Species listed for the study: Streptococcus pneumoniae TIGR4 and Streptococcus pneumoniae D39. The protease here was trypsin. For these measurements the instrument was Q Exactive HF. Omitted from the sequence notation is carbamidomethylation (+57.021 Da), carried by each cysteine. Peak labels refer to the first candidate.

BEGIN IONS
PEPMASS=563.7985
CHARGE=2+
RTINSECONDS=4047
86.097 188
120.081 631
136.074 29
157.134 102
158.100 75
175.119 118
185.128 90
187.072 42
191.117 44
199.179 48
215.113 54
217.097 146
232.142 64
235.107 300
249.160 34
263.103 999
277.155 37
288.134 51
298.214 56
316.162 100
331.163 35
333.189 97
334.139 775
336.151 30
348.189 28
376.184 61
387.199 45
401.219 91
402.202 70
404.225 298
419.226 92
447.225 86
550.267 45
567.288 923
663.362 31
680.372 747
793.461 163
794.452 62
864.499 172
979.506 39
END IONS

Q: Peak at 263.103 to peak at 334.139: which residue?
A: gap=71.036; residue=alanine (A); residue mass=71.037

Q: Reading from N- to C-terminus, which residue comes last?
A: That is arginine (R).

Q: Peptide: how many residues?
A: Residue count: 10.

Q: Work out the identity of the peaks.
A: 175.119 [y1 +R], 232.142 [y2 +G], 333.189 [y3 +T], 404.225 [y4 +A], 567.288 [y5 +Y], 680.372 [y6 +L], 793.461 [y7 +L], 864.499 [y8 +A], 979.506 [y9 +D], 263.103 [b2 +FD], 334.139 [b3 +A], 447.225 [b4 +L], 215.113 [y2-NH3], 316.162 [y3-NH3], 387.199 [y4-NH3], 550.267 [y5-NH3], 235.107 [a2], 419.226 [a4], 157.134 [internal-AL-CO], 185.128 [internal-AL], 187.072 [internal-DA], 249.160 [internal-LY-CO], 277.155 [internal-LY], 298.214 [internal-ALL], 348.189 [internal-LYA], 86.097 [imm. L/I], 120.081 [imm. F], 136.074 [imm. Y]

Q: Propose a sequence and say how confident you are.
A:
#1 FDALLYATGR (0.99)

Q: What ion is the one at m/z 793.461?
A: What appears at m/z 793.461 is y7, namely the last 7 residues (LLYATGR), charge 1+.

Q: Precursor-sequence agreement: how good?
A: The expected m/z is 563.7982, making the error +0.5 ppm.